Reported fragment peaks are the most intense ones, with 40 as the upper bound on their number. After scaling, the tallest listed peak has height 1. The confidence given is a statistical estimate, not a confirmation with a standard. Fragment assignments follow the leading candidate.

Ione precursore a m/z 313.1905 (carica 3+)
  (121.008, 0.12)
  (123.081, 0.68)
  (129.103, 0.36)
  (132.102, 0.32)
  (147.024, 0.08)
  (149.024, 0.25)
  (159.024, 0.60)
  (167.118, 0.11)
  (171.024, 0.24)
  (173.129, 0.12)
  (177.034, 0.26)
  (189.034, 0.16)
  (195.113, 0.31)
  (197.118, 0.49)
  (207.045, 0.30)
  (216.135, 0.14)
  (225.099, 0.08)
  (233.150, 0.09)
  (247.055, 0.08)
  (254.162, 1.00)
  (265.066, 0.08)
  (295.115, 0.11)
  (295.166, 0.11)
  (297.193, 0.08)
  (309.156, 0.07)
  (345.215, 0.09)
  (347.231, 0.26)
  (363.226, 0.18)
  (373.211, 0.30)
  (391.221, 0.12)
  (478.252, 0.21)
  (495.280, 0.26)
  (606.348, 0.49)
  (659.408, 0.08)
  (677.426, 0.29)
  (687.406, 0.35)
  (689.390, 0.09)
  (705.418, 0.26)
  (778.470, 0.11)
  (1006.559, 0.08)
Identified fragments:
| m/z | ion |
|---|---|
| 132.102 | y1+ |
| 233.150 | y2+ |
| 254.162 | b2+ |
| 391.221 | b3+ |
| 478.252 | b4+ |
| 606.348 | b5+ |
| 705.418 | b6+ |
| 373.211 | b3-H2O+ |
| 295.166 | b5-NH3++ |
| 687.406 | b6-H2O+ |
| 363.226 | a3+ |
| 677.426 | a6+ |
Best match: RPHSKVTL
Probability: 99%
PTMs: none
Matched intensity: 40%
Backbone bonds with an ion: 6 of 7
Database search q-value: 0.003
Protein match: Apoptosis-resistant E3 ubiquitin protein ligase 1 (AREL1, O15033)
Protein positions: 457-464
Taxon: Homo sapiens

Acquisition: Species sampled: Homo sapiens. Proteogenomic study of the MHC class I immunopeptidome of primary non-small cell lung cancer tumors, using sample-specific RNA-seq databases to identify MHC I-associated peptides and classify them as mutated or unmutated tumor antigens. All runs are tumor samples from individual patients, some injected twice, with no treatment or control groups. Conditions of this sample: material: lung tumor tissue; clinical group: non-small cell lung carcinoma; extract: MHC class I immunoprecipitation (W6/32), eluted peptides. Undigested sample; no protease applied. MS instrument: orbitrap.